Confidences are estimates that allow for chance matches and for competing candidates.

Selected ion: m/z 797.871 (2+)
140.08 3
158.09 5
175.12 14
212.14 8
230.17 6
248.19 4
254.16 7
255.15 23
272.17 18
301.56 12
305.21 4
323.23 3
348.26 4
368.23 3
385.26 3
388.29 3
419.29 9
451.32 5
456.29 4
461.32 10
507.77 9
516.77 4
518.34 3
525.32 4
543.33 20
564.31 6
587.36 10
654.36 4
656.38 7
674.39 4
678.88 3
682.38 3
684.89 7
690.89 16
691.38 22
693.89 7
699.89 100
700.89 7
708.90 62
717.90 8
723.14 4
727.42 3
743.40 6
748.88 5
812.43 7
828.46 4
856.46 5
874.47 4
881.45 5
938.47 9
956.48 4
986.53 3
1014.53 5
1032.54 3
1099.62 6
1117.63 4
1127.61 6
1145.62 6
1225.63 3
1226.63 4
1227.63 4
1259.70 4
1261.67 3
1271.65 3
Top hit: [TMTpro]-RGS[Phospho]SAES[Phospho]ALPR
ID confidence: likely
Close rivals: [TMTpro]-RGS[Phospho]S[Phospho]AESALPR, long shot
Same sequence; the site is what is uncertain.
Protein: Striated muscle-specific serine/threonine-protein kinase (Speg, Q62407); Protein positions: 2017-2027
Fragment matches under the best match:
* 175.12 = y1
* 272.17 = y2
* 385.26 = y3
* 456.29 = y4
* 461.32 = b1
* 518.34 = b2
* 158.09 = y1-NH3
* 254.16 = y2-H2O
* 255.15 = y2-NH3
* 368.23 = y3-NH3
* 525.32 = y5-H3PO4
* 654.36 = y6-H3PO4
* 812.43 = y8-H3PO4
* 587.36 = b3-H3PO4
* 674.39 = b4-H3PO4
* 874.47 = b6-H3PO4
* 748.88 = parent-H3PO4^2+
* 305.21 = tag ion

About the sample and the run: Sample organism: Mus musculus. The digest was prepared with trypsin. Tandem mass spectra were obtained on Q Exactive HF by means of HCD fragmentation.